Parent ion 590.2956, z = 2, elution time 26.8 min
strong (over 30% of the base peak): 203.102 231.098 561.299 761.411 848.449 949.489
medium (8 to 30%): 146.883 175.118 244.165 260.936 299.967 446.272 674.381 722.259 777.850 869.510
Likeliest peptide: TETSSIDASIR, 99%
Molecular formula: C47H82N14O21
Calculated mass: 1178.5779 Da
Precursor mass error: -1.1 ppm
Share of listed intensity explained: 77%
Bonds covered: 7 of 10
Peak labels: y1 +R at 175.118; y4 +ASI at 446.272; y5 +D at 561.299; y6 +I at 674.381; y7 +S at 761.411; y8 +S at 848.449; y9 +T at 949.489; b2 +TE at 231.098; a2 at 203.102

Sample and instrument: The sample derives from Arabidopsis thaliana. Proteins were proteolysed with trypsin.